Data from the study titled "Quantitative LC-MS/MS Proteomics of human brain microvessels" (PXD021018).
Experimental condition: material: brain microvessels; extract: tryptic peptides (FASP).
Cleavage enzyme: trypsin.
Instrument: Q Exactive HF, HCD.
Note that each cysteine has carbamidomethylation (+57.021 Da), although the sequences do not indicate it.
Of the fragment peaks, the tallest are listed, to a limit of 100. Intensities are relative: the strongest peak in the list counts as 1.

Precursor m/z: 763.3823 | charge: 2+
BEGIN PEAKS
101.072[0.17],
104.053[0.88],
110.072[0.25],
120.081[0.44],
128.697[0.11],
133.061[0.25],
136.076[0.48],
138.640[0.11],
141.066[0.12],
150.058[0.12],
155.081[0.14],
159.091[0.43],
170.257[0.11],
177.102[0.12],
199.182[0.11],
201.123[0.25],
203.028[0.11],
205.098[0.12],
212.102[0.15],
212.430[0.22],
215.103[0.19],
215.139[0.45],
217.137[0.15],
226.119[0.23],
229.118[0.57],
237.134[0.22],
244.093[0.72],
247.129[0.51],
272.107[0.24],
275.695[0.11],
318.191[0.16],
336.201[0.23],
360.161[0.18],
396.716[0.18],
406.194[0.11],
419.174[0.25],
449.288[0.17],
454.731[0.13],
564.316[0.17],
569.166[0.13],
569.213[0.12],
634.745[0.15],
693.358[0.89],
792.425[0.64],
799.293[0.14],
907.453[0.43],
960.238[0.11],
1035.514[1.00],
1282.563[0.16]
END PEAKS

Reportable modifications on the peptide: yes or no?
Modifications to report: none.

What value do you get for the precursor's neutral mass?
The neutral mass is 1524.750 Da, from (m/z − 1.00728) × 2.

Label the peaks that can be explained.
247.129 = y2; 237.134 = b2; 336.201 = b3; 449.288 = b4; 564.316 = b5; 693.358 = b6; 792.425 = b7; 396.716 = b7(2+); 907.453 = b8; 1035.514 = b9; 229.118 = y2-18; 318.191 = b3-18; 215.103 = internal-VD; 244.093 = internal-DQ; 360.161 = internal-MLD; 101.072 = Q immonium; 104.053 = M immonium; 110.072 = H immonium

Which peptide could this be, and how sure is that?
{"HVVLDEVDQMLDL": 0.99}